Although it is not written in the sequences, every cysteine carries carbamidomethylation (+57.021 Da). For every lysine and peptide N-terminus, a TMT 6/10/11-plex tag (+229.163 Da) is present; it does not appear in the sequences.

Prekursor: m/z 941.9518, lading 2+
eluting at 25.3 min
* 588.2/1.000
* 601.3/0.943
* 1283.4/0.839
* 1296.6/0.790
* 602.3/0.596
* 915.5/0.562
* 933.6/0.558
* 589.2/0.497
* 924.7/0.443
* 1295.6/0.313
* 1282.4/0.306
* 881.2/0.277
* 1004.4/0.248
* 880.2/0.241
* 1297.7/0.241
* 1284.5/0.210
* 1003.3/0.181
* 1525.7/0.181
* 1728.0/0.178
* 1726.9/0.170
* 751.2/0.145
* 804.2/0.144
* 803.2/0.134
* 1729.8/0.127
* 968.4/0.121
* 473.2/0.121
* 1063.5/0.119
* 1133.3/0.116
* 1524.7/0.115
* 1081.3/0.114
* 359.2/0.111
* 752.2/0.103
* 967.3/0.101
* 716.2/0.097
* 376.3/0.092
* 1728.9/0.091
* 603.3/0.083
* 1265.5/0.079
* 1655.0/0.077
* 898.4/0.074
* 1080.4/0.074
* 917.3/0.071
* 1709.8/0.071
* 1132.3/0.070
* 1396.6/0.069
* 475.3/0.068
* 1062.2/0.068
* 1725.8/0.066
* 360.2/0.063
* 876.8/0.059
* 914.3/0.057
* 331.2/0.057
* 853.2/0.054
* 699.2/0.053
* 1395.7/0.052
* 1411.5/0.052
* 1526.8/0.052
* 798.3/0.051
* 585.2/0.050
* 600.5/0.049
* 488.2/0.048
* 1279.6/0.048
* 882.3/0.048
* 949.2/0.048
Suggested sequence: ENDYESISDLQQGR
Confidence: 99%
Calculated mass: 1881.8907 Da
Cleavages seen: 10 of 13
Taxon: Homo sapiens
Peak assignments: 331.2 a1, 359.2 b1, 473.2 b2, 488.2 y4, 588.2 b3, 589.2 b3 13C, 601.3 y5, 699.2 y6-NH3, 716.2 y6, 751.2 b4, 803.2 y7, 880.2 b5, 898.4 y8-H2O, 933.6 prec-NH3(2+), 949.2 b6-H2O, 967.3 b6, 1003.3 y9, 1080.4 b7, 1132.3 y10, 1265.5 b9-NH3, 1282.4 b9, 1295.6 y11, 1395.7 b10, 1524.7 y13

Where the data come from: Sample: Homo sapiens. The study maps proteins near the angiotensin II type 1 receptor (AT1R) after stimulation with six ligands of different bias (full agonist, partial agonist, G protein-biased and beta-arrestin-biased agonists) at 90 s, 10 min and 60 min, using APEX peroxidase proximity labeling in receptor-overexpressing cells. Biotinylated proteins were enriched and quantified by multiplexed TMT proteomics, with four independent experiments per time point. Recorded for this sample: material: cells (streptavidin-enriched proximity-labeled proteins); genotype: doxycycline-inducible AT1R-APEX overexpression; extract: biotin-streptavidin enrichment; method: TMT multiplexed labeling, Orbitrap. Protein cleavage by trypsin. Fragmentation type: CID. Fragments were measured at unit resolution, so match them within 0.5 m/z.